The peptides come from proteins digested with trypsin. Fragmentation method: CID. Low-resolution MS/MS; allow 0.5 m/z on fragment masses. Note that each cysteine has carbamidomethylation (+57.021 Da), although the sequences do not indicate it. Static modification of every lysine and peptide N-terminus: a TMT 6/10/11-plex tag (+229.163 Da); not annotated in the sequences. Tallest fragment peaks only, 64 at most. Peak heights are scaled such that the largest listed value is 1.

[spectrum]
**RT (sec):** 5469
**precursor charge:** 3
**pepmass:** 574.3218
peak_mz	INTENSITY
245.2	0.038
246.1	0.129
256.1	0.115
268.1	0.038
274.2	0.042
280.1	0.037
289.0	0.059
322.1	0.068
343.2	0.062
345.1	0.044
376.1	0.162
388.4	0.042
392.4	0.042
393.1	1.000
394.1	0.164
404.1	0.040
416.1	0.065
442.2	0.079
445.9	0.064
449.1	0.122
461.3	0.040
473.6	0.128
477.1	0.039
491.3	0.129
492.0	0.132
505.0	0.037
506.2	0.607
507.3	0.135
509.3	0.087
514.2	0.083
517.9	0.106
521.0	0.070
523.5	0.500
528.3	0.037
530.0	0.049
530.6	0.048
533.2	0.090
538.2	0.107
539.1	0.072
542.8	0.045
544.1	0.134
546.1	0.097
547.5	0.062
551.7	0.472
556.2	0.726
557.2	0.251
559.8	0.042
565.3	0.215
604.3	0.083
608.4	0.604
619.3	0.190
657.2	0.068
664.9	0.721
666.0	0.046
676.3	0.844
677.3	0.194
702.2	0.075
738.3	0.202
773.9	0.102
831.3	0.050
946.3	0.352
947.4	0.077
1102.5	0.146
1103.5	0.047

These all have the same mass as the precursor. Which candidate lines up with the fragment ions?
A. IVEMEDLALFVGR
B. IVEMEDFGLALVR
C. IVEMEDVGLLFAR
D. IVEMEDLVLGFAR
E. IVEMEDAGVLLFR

IVEMEDVGLLFAR, listed as C.

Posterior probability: 99%
Fragment matches:
m/z 393.1: y_3+
m/z 676.3: y_6+
m/z 664.9: b_10++
m/z 506.2: y_4+
m/z 608.4: b_9++
m/z 523.5: b_7++
m/z 551.7: b_8++
m/z 946.3: b_6+
m/z 738.3: b_11++
m/z 677.3: y_6+ 13C
m/z 619.3: y_5+
m/z 394.1: y_3+ 13C
m/z 376.1: y_3-NH3+
m/z 1102.5: b_8+
m/z 507.3: y_4+ 13C
m/z 246.1: y_2+
m/z 473.6: b_6++
m/z 773.9: b_12++
m/z 514.2: b_7-H2O++
m/z 442.2: b_2+
m/z 947.4: b_6+ 13C
m/z 702.2: b_4+
m/z 445.9: y_8++
m/z 343.2: b_1+
m/z 831.3: b_5+
m/z 1103.5: b_8+ 13C
m/z 542.8: b_8-H2O++